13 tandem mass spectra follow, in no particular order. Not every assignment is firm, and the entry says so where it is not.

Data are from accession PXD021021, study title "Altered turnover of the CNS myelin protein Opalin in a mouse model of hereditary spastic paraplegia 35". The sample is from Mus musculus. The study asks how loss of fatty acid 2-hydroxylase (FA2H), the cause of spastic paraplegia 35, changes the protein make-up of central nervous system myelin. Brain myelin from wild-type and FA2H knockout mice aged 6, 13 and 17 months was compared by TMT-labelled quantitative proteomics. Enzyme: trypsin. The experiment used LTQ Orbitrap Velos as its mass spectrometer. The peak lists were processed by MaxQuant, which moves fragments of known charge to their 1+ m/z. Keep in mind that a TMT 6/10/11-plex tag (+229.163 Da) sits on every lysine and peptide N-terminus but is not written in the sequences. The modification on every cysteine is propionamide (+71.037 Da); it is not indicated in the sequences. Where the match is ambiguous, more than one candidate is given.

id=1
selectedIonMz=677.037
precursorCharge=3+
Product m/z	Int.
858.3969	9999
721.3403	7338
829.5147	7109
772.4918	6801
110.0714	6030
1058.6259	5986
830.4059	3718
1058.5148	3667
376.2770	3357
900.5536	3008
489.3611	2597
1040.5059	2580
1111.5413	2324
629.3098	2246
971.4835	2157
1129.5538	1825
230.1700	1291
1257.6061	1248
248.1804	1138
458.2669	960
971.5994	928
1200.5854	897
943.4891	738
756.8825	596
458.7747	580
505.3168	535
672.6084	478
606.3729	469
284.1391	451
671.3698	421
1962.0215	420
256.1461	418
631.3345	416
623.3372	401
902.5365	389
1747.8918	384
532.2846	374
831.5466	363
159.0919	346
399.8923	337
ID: CTTDHISAAGPWLK
Confidence: 99%
Alternatives: none found
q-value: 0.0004; Residues the ladder does not order: C1-D4, P11-W12
Fragment ions: [(110.07, "imm H"), (159.09, "imm W"), (230.17, "cleaved tag"), (256.15, "internal PW-CO"), (284.14, "internal PW"), (376.28, "y1"), (489.36, "y2"), (629.31, "b10^2"), (721.34, "b4"), (772.49, "y4"), (829.51, "y5"), (830.41, "a5"), (858.40, "b5"), (900.55, "y6"), (943.49, "a6"), (971.48, "b6"), (1040.51, "b7-H2O"), (1058.51, "b7"), (1058.63, "y8"), (1111.54, "b8-H2O"), (1129.55, "b8"), (1200.59, "b9"), (1257.61, "b10")]

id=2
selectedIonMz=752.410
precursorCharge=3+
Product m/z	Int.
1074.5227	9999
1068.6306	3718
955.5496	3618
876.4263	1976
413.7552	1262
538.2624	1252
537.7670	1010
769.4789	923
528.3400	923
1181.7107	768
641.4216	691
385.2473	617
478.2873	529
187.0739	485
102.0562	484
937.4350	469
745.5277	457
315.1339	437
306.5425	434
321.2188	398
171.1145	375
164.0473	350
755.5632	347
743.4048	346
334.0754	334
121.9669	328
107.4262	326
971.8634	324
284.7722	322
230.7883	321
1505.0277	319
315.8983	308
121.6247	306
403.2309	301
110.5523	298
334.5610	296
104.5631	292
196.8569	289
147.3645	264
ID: QDQLQLLIEEQDLERR
Confidence: 60%
Alternatives: something else (40%)
Fragment ions: [(102.06, "imm E"), (537.77, "y8^2"), (955.55, "b6"), (1068.63, "b7"), (1074.52, "y8"), (1181.71, "b8")]

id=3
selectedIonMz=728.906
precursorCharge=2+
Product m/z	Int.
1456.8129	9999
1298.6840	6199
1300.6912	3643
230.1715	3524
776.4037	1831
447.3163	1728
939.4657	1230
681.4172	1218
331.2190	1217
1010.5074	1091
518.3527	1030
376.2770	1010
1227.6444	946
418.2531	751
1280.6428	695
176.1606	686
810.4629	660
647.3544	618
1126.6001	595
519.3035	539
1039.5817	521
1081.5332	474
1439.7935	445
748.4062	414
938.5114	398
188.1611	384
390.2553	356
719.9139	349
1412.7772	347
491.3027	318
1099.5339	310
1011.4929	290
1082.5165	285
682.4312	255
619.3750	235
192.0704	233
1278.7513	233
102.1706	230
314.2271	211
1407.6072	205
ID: TSTQEYAAK
Confidence: 99%
Alternatives: none found
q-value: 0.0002; Residues the ladder does not order: none
Fragment ions: [(230.17, "cleaved tag"), (331.22, "b1"), (376.28, "y1"), (390.26, "a2"), (418.25, "b2"), (447.32, "y2"), (491.30, "a3"), (518.35, "y3"), (519.30, "b3"), (647.35, "b4"), (681.42, "y4"), (719.91, "precursor-H2O^2"), (748.41, "a5"), (776.40, "b5"), (810.46, "y5"), (938.51, "y6"), (939.47, "b6"), (1010.51, "b7"), (1039.58, "y7"), (1081.53, "b8"), (1126.60, "y8"), (1456.81, "precursor")]

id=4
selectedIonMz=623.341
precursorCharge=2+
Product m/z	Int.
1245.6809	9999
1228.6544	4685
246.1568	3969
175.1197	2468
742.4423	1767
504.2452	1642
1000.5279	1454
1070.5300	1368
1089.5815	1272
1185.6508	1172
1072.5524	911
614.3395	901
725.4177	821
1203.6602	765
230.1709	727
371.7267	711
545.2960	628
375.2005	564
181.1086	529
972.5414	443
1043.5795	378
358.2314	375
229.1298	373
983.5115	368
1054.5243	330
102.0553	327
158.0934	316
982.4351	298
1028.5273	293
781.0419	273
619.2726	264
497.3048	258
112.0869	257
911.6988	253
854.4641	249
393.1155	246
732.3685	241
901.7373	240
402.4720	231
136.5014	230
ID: QRLDEEAR
Confidence: 99%
Alternatives: none found
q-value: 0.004; Residues the ladder does not order: R2-L3
Fragment ions: [(102.06, "imm E"), (112.09, "imm R-NH3"), (158.09, "y1-NH3"), (175.12, "y1"), (229.13, "y2-NH3"), (230.17, "cleaved tag"), (246.16, "y2"), (358.23, "b1"), (371.73, "b4^2"), (375.20, "y3"), (497.30, "b2-NH3"), (504.25, "y4"), (614.34, "precursor-H2O^2"), (619.27, "y5"), (725.42, "b4-NH3"), (742.44, "b4"), (854.46, "b5-NH3"), (972.54, "a6"), (983.51, "b6-NH3"), (1000.53, "b6"), (1245.68, "precursor")]

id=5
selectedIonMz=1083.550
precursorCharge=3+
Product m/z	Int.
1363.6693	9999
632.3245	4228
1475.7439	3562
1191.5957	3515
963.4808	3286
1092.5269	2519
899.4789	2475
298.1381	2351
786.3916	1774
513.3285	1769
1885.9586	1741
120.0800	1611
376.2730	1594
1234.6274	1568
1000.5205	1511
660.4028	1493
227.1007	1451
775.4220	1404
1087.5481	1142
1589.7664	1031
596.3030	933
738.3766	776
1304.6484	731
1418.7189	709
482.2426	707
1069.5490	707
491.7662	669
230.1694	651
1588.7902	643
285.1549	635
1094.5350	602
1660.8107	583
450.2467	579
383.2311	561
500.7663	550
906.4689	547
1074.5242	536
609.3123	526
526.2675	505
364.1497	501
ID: ICDPGLTSFEPEALGNLVEGMDFHK
Confidence: 99%
Alternatives: none found
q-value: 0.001; Residues the ladder does not order: I1-D3, P4-G5, P11-E12, N16-L17
Fragment ions: [(120.08, "imm F"), (227.10, "internal EP"), (230.17, "cleaved tag"), (285.15, "internal LGN"), (298.14, "internal PEA"), (364.15, "internal SFE"), (376.27, "y1"), (482.24, "y6^2"), (513.33, "y2"), (596.30, "y8^2"), (632.32, "b3"), (660.40, "y3"), (738.38, "y11^2"), (775.42, "y4"), (786.39, "b5"), (899.48, "b6"), (906.47, "y5"), (963.48, "y6"), (1000.52, "b7"), (1069.55, "b8-H2O"), (1074.52, "y7-H2O"), (1087.55, "b8"), (1092.53, "y7"), (1191.60, "y8"), (1234.63, "b9"), (1363.67, "b10"), (1418.72, "y10"), (1475.74, "y11"), (1589.77, "b12"), (1660.81, "b13"), (1885.96, "y15")]

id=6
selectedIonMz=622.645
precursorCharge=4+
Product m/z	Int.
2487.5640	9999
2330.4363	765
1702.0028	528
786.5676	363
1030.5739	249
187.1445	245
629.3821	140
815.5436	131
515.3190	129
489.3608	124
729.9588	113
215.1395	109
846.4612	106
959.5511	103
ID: IKDVDEKADIALIK
Confidence: 90%
Alternatives: none found
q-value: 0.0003; Residues the ladder does not order: I1-D3, V4-D5, E6-D9, I10-A11, I13-K14
Fragment ions: [(489.36, "y2"), (515.32, "b5^2"), (629.38, "b11^3"), (729.96, "y9^2"), (786.57, "y5"), (815.54, "b3"), (1702.00, "b9"), (2487.56, "precursor")]

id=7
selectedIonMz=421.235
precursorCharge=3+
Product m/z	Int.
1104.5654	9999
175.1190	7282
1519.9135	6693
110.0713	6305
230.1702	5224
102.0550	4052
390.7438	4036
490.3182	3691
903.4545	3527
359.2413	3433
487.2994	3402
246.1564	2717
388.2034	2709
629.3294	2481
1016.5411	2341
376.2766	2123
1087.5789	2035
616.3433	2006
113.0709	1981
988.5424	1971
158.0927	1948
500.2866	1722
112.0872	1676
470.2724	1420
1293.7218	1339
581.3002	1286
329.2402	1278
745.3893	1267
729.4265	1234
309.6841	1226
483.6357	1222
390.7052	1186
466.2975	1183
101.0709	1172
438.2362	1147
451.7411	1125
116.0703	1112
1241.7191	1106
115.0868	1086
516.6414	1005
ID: MREEQLAR
Confidence: 99%
Alternatives: none found
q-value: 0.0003; Residues the ladder does not order: M1-R2
Fragment ions: [(101.07, "imm Q"), (102.06, "imm E"), (112.09, "imm R-NH3"), (158.09, "y1-NH3"), (175.12, "y1"), (230.17, "cleaved tag"), (246.16, "y2"), (359.24, "y3"), (388.20, "b4^2"), (470.27, "y4-NH3"), (487.30, "y4"), (500.29, "b2-NH3"), (616.34, "y5"), (629.33, "b3-NH3"), (745.39, "y6"), (903.45, "b5"), (988.54, "a6"), (1016.54, "b6"), (1087.58, "b7")]

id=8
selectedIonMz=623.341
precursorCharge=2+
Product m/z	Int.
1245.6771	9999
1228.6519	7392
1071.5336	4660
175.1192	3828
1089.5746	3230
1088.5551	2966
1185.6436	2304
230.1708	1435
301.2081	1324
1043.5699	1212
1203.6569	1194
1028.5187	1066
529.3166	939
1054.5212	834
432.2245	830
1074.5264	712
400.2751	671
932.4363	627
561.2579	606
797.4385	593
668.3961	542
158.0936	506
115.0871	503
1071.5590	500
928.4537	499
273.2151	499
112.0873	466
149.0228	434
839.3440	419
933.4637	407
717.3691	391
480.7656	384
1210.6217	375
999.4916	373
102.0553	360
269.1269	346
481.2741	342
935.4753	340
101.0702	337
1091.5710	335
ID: AVEREQER
Confidence: 99%
Alternatives: none found
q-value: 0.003; Residues the ladder does not order: Q6-E7
Fragment ions: [(101.07, "imm Q"), (102.06, "imm E"), (112.09, "imm R-NH3"), (158.09, "y1-NH3"), (175.12, "y1"), (230.17, "cleaved tag"), (273.22, "a1"), (301.21, "b1"), (400.28, "b2"), (432.22, "y3"), (529.32, "b3"), (561.26, "y4"), (668.40, "b4-NH3"), (717.37, "y5"), (797.44, "b5-NH3"), (928.45, "y7-NH3"), (1043.57, "a7"), (1054.52, "b7-NH3"), (1071.56, "b7"), (1245.68, "precursor")]

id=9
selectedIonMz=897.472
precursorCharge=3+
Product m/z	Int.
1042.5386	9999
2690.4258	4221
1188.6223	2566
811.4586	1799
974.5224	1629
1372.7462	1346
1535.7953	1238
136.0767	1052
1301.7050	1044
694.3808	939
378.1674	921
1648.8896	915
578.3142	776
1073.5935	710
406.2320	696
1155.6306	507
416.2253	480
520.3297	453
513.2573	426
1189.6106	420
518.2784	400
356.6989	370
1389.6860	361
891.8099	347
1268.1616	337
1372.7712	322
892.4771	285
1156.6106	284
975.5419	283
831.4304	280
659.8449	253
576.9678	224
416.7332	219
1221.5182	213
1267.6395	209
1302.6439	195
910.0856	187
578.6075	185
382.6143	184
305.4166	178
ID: GSSGPPVYVDLAYIPNHCSGK
Confidence: 99%
Alternatives: none found
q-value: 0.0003; Residues the ladder does not order: G1-G4, P5-V7, P15-N16, S19-K21
Fragment ions: [(136.08, "imm Y"), (378.17, "internal YVD"), (416.23, "y5^2"), (513.26, "y7-NH3^2"), (518.28, "b4"), (520.33, "y3"), (578.31, "y8^2"), (659.84, "y9^2"), (694.38, "y4"), (811.46, "b7"), (831.43, "y5"), (891.81, "precursor-NH3^3"), (974.52, "b8"), (1042.54, "y7"), (1073.59, "b9"), (1155.63, "y8"), (1188.62, "b10"), (1301.71, "b11"), (1372.75, "b12"), (1535.80, "b13"), (1648.89, "b14"), (2690.43, "precursor")]

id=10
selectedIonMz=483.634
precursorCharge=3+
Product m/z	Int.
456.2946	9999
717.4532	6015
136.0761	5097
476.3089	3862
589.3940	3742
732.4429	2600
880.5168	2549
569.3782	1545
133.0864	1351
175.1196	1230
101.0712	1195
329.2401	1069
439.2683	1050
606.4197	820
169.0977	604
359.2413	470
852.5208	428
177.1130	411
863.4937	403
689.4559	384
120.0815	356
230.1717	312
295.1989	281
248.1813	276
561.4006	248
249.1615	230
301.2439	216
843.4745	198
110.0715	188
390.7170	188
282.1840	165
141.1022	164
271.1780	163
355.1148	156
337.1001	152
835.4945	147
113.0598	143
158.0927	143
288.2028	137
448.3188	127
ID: VFLQYLPAIR
Confidence: 99%
Alternatives: none found
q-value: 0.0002; Residues the ladder does not order: none
Fragment ions: [(101.07, "imm Q"), (120.08, "imm F"), (136.08, "imm Y"), (141.10, "internal PA-CO"), (158.09, "y1-NH3"), (169.10, "internal PA"), (175.12, "y1"), (230.17, "cleaved tag"), (271.18, "y2-NH3"), (282.18, "internal LPA"), (288.20, "y2"), (301.24, "a1"), (329.24, "b1"), (359.24, "y3"), (439.27, "y4-NH3"), (448.32, "a2"), (456.29, "y4"), (476.31, "b2"), (561.40, "a3"), (569.38, "y5"), (589.39, "b3"), (689.46, "a4"), (717.45, "b4"), (732.44, "y6"), (843.47, "y7-NH3"), (852.52, "a5"), (863.49, "b5-NH3"), (880.52, "b5")]

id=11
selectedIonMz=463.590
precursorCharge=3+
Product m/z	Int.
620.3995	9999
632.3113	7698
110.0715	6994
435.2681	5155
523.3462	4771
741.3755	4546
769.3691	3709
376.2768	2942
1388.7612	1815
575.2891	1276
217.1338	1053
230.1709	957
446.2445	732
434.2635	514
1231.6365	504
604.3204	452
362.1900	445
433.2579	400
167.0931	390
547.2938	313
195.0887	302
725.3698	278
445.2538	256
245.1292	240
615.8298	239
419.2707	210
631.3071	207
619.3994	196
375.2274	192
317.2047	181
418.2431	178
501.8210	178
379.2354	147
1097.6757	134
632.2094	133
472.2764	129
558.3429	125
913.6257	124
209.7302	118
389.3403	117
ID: SEEGHPFK
Confidence: 95%
Alternatives: none found
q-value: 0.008; Residues the ladder does not order: none
Fragment ions: [(110.07, "imm H"), (167.09, "internal GH-CO"), (195.09, "internal GH"), (217.13, "internal PF-CO"), (230.17, "cleaved tag"), (245.13, "internal PF"), (317.20, "b1"), (376.28, "y1"), (379.24, "y4^2"), (446.24, "b2"), (523.35, "y2"), (547.29, "a3"), (575.29, "b3"), (604.32, "a4"), (620.40, "y3"), (632.31, "b4"), (741.38, "a5"), (769.37, "b5"), (1388.76, "precursor")]

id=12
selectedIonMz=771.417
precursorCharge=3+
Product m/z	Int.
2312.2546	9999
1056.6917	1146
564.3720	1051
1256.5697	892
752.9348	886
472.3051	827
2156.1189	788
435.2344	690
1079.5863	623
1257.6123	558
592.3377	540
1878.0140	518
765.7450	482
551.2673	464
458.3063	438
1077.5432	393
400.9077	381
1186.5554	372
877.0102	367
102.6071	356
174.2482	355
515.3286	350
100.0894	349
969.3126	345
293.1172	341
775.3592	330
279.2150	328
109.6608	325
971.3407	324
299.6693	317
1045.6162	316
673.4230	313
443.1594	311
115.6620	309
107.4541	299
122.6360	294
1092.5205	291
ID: KENIIAFDDMIEPYR
Confidence: 90%
Alternatives: none found
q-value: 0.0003; Residues the ladder does not order: K1-I4, F7-D9, M10-E12, P13-R15
Fragment ions: [(435.23, "y3"), (472.31, "b4^2"), (564.37, "b6^2"), (752.93, "b9^2"), (765.75, "precursor-NH3^3"), (1056.69, "b5"), (1256.57, "y10"), (1878.01, "b12"), (2312.25, "precursor")]

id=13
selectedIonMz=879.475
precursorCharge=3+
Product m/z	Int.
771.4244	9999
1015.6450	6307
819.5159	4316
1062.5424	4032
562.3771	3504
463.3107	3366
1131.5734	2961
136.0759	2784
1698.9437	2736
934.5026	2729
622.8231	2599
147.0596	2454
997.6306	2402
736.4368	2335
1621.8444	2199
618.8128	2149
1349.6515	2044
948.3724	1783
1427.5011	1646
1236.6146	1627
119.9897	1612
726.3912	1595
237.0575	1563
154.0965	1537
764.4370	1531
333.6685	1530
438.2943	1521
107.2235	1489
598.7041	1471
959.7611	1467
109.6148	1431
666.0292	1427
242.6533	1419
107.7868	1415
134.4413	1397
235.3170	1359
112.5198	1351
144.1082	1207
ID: AQDAGVYQCLASNPVGTVVSK
Confidence: 90%
Alternatives: none found
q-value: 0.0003; Residues the ladder does not order: A1-V6, Y7-Q8, C9-L10, A11-N13, P14-V15, G16-V18, S20-K21
Fragment ions: [(136.08, "imm Y"), (463.31, "y2"), (562.38, "y3"), (771.42, "b6"), (819.52, "y6"), (997.63, "y8-H2O"), (1015.65, "y8"), (1062.54, "b8"), (1349.65, "b10")]